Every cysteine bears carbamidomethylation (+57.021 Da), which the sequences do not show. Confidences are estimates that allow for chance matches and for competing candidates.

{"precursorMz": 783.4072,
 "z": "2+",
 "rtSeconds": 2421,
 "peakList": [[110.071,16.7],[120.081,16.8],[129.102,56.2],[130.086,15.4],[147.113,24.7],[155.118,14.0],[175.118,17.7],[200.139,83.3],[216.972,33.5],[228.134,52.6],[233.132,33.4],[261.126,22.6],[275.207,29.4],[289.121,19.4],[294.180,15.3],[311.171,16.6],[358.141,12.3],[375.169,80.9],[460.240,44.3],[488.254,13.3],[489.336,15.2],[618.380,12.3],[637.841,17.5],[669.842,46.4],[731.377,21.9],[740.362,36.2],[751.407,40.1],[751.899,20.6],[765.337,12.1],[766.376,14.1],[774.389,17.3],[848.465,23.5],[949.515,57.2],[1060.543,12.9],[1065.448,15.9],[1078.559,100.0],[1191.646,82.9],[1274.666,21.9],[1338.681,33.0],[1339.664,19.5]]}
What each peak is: 147.113 = y1, 275.207 = y2, 489.336 = y4, 618.380 = y5, 848.465 = y7, 949.515 = y8, 1078.559 = y9, 1191.646 = y10, 1338.681 = y11, 669.842 = y11(2+), 228.134 = b2, 375.169 = b3, 488.254 = b4, 129.102 = y1-18, 130.086 = y1-17, 1060.543 = y9-18, 637.841 = y11-64(2+), 311.171 = b3-64, 358.141 = b3-17, 200.139 = a2, 751.407 = precursor-64(2+), 233.132 = int LM[Oxidation]-28, 261.126 = int LM[Oxidation]
Leading candidate: NLM[Oxidation]IETTEETIKK (confidence 0.99)
Mods: oxidation on M3 | Formula: C66H116N16O25S | Calculated monoisotopic mass: 1564.8018 Da | Precursor mass error: -1.3 ppm | Explained intensity: 71% | Backbone bonds with an ion: 9 of 12 | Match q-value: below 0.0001

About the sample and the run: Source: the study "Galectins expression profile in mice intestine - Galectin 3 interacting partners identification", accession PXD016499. Sample source (organism): Mus musculus. Conditions of this sample: strain: C57BL/6; material: jejunum enterocytes. Proteins were proteolysed with trypsin. Precursors were fragmented using HCD.